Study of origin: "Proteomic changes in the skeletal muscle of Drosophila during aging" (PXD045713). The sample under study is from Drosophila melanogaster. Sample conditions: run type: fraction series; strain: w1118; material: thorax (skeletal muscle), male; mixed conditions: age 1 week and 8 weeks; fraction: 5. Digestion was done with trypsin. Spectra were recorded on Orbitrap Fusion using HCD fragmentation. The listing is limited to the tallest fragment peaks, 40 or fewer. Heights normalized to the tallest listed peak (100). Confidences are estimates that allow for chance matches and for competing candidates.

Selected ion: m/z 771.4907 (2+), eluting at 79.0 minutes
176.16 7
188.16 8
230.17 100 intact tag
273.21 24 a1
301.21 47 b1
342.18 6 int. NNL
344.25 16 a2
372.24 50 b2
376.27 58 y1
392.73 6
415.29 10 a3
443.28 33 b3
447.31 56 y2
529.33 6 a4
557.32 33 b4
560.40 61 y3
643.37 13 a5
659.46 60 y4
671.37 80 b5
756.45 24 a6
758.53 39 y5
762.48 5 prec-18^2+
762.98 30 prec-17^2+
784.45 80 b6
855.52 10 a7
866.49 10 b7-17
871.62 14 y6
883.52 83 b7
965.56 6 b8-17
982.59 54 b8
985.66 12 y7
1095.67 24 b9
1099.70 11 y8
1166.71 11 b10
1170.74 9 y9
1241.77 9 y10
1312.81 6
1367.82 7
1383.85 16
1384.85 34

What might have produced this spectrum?
[TMT6plex]-AAANNLVVLAK[TMT6plex], 99%

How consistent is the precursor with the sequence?
The m/z should be 771.4926 in theory, so the error is -2.5 ppm.

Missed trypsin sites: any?
None present.

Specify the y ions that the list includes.
y1, y2, y3, y4, y5, y6, y7, y8, y9 and y10.